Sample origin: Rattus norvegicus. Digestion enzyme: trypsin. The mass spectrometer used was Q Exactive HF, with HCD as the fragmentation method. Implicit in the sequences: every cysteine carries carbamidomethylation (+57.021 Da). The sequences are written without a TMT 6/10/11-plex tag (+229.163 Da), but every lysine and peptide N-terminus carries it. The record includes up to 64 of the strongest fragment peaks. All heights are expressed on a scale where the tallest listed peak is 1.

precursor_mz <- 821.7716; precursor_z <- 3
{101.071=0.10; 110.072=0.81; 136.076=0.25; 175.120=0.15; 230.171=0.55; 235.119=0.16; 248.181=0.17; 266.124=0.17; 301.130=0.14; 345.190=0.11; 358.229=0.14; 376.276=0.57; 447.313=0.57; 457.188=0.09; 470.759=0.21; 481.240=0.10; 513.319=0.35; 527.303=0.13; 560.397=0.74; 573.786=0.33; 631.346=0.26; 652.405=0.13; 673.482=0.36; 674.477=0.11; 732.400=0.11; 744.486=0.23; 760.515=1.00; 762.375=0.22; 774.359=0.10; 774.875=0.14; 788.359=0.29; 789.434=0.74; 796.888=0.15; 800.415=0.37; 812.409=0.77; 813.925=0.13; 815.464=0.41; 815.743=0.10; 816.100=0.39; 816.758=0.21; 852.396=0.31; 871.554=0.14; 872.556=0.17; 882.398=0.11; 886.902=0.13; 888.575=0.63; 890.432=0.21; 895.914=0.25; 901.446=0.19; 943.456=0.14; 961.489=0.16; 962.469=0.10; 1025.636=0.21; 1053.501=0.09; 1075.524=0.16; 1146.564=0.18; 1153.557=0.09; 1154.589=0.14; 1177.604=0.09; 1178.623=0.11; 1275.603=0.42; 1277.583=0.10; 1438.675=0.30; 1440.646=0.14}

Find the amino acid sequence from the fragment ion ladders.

For precursor m/z 821.7716 and charge 3+: neutral mass 2462.293 Da.

y series, C-terminal residue first, counted from water plus a proton (19.018):
y1 376.276: +357.258 = K(+229.16)
y2 447.313: +71.037 = A
y3 560.397: +113.084 = L/I
y4 673.482: +113.085 = L/I
y5 760.515: +87.033 = S
y6 888.575: +128.060 = Q
y7 1025.636: +137.061 = H
From the end of the y ladder to the whole peptide (MH+): 1437.66 = a stretch of undetermined residues

From a start of one proton (1.007), the b ions read from the N-terminal end:
b1 358.229: +357.222 = Q with the terminal +229.16
b3 631.346: +273.117 = a gap consistent with C(+57.02) + L/I, or S + W
b4 762.375: +131.029 = M
b5 890.432: +128.057 = Q
b6 961.489: +71.057 = A
b7 1075.524: +114.035 = N
b8 1146.564: +71.040 = A
b9 1275.603: +129.039 = E
b10 1438.675: +163.072 = Y

Putting the steps together: Q[273.117 Da]MQANAEYHQSLLAK. This is not a full sequence. Leu and Ile weigh the same, so both are written L.

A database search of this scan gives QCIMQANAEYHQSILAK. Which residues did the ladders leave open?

273.117: C[Carbamidomethyl]I, 273.115 by calculation
Total: 2462.282 Da calculated, 2462.293 Da from the precursor.

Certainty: 99%
Peak identities:
- immonium Q, 101.071
- immonium H, 110.072
- immonium Y, 136.076
- tag ion, 230.171
- internal-HQ, 266.124
- internal-YH, 301.130
- b1+, 358.229
- y1+, 376.276
- y2+, 447.313
- y7++, 513.319
- y3+, 560.397
- b3+, 631.346
- y4+, 673.482
- y5+, 760.515
- b4+, 762.375
- b11++, 788.359
- parent-NH3+++, 816.100
- b12++, 852.396
- y6-NH3+, 871.554
- b13-H2O++, 886.902
- y6+, 888.575
- b5+, 890.432
- b13++, 895.914
- b6+, 961.489
- y7+, 1025.636
- b7+, 1075.524
- b8+, 1146.564
- b9+, 1275.603
- b10+, 1438.675